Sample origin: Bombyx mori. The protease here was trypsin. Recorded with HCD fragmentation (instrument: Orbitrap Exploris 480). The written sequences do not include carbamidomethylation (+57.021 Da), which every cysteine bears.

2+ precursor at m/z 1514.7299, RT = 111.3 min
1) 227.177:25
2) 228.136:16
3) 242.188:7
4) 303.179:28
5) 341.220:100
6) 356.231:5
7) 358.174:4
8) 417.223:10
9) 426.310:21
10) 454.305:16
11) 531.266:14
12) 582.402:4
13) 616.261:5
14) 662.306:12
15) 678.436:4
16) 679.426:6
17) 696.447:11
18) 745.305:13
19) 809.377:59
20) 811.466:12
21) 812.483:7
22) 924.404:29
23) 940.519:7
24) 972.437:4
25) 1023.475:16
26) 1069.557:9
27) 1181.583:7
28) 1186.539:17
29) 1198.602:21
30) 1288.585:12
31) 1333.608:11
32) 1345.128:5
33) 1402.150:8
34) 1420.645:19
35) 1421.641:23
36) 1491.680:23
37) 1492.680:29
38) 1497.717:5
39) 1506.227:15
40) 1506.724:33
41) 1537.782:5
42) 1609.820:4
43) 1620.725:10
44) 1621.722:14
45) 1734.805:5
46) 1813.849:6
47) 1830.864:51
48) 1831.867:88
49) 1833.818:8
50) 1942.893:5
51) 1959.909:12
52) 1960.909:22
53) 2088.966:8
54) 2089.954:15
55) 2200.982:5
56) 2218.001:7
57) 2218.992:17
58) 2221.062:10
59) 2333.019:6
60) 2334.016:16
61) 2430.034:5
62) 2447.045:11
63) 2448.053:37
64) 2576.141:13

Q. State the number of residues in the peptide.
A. Peptide length = 25 residues.

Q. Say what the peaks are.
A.
ion	m/z
y2 +QR	303.179
y3 +N	417.223
y4 +N	531.266
y5 +M	662.306
y6 +F	809.377
y7 +D	924.404
y8 +V	1023.475
y9 +Y	1186.539
y10 +F	1333.608
y11 +S	1420.645
y12 +A	1491.680
y13 +E	1620.725
y15 +PL	1830.864
y16 +E	1959.909
y18 +EE	2218.001
y19 +D	2333.019
y20 +N	2447.045
b2 +LL	227.177
b3 +N	341.220
b4 +I	454.305
b5 +K	582.402
b6 +N	696.447
b7 +D	811.466
b8 +E	940.519
b9 +E	1069.557
b10 +E	1198.602
b13 +PLE	1537.782
y15-NH3	1813.849
y16-NH3	1942.893
y18-NH3	2200.982
y20-NH3	2430.034
b6-H2O	678.436
b10-NH3	1181.583
a4	426.310
prec-NH3++	1506.227
internal-LN	228.136
internal-IK	242.188
internal-NIK	356.231
internal-KND	358.174
y11 M+1	1421.641
y12 M+1	1492.680
prec-NH3++ M+1	1506.724
y13 M+1	1621.722
y15 M+1	1831.867
y16 M+1	1960.909
y18 M+1	2218.992

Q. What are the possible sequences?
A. LLNIKNDEEEPLEASFYVDFMNNQR
Assignment confidence: secure, 99%